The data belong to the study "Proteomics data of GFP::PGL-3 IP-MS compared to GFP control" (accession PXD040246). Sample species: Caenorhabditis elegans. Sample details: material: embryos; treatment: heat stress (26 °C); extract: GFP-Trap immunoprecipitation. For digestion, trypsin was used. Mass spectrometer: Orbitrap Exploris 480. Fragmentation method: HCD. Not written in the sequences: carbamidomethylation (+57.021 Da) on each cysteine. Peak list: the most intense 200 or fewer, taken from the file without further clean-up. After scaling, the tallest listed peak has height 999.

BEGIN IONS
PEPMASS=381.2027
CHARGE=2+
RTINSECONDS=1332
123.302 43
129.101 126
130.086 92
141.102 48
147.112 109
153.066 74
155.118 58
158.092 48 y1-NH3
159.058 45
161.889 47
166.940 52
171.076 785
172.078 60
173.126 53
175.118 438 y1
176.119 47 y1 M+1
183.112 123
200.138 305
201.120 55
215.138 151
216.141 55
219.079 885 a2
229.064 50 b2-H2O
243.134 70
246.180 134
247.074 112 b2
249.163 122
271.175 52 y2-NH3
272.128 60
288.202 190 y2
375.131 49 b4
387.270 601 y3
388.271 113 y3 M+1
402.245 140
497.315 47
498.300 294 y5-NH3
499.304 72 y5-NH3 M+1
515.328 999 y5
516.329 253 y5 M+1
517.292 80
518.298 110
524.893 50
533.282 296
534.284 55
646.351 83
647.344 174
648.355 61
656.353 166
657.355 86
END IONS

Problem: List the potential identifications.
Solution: (ac)-M(ox)GGAVIR
Confidence: 0.95

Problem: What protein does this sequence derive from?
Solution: Peptidase S1 domain-containing protein (try-10, E1B6T7), residues 1 to 7.

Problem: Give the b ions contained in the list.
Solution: b2 and b4.

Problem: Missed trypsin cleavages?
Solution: There are none.

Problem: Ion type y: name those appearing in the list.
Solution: y1, y2, y3 and y5.